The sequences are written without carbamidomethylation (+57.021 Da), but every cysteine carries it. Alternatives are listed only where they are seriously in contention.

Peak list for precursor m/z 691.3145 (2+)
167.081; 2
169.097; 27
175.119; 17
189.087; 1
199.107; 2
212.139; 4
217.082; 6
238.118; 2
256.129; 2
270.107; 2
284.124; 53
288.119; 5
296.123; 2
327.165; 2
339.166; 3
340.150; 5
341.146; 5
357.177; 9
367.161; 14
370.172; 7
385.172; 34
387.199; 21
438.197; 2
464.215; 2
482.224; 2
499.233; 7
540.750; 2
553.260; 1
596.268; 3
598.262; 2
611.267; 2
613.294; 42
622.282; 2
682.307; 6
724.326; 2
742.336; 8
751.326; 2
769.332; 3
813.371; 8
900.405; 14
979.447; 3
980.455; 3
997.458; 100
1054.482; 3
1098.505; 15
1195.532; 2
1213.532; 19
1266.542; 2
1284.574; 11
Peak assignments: y1 +R at 175.12, y3 +PD at 387.20, y5 +PE at 613.29, y6 +E at 742.34, y7 +A at 813.37, y8 +S at 900.41, y9 +P at 997.46, y9^2+ at 499.23, y10 +T at 1098.51, y11 +D at 1213.53, y12 +A at 1284.57, b2 +PA at 169.10, b3 +D at 284.12, b4 +T at 385.17, b5 +P at 482.22, b8 +SAE at 769.33, y3-NH3 at 370.17, y5-NH3 at 596.27, y6-H2O at 724.33, y9-H2O at 979.45, y10-H2O^2+ at 540.75, y11-H2O at 1195.53, y11-H2O^2+ at 598.26, b4-H2O at 367.16, b5-H2O at 464.22, b7-H2O at 622.28, b8-H2O at 751.33, a3 at 256.13, a4 at 357.18, precursor-H2O^2+ at 682.31, int. DT-CO at 189.09, int. TP at 199.11, int. DT at 217.08, int. ADT-H2O at 270.11, int. ADT at 288.12, int. PSAEPE at 611.27, y9-H2O isotope at 980.46
Plausible peptides:
  PADTPSAEPEPDR	99%
Modified residues: none
Chemical formula: C57H88N16O24
Calculated mass: 1380.6157 Da
Precursor mass error: -0.9 ppm
Explained intensity: 94%
Source protein: DUF4177 domain-containing protein (SPO2848, Q5LPK0)
Protein positions: 156-168
Organism: Ruegeria pomeroyi

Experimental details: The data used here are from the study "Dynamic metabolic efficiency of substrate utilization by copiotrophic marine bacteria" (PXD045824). Organisms in this study: Alteromonas macleodii and Ruegeria pomeroyi DSS-3. Digestion: trypsin. Note that the instrument was Orbitrap Fusion.